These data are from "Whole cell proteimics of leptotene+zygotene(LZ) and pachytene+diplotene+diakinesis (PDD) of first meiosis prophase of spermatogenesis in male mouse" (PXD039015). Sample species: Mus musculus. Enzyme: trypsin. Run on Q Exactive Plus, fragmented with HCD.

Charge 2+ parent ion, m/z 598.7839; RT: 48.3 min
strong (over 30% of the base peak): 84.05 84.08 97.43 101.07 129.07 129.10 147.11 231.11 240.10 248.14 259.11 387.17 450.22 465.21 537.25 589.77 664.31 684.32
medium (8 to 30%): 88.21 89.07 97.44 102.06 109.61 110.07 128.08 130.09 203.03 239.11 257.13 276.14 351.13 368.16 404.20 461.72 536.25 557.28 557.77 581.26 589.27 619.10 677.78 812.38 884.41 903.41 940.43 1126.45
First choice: QQQQFSSSEK
Estimated confidence: almost certain
Chemical formula: C49H77N15O20 | Calculated mass: 1195.5469 Da | Bonds covered: 6 of 9 | Source protein: Trimeric intracellular cation channel type B (Tmem38b, Q9DAV9) | Position in protein: 249-258 | Species: Mus musculus
Peak labels: {"84.05": "Imm-E-H2O", "84.08": "Imm-K-NH3", "101.07": "a1", "102.06": "Imm-E", "129.10": "y1-H2O", "130.09": "y1-NH3", "147.11": "y1", "239.11": "b2-H2O", "240.10": "b2-NH3", "257.13": "b2", "368.16": "b3-NH3", "450.22": "y4", "461.72": "y8-H2O(2+)", "537.25": "y5", "589.77": "p-H2O(2+)", "684.32": "y6", "812.38": "y7", "940.43": "y8"}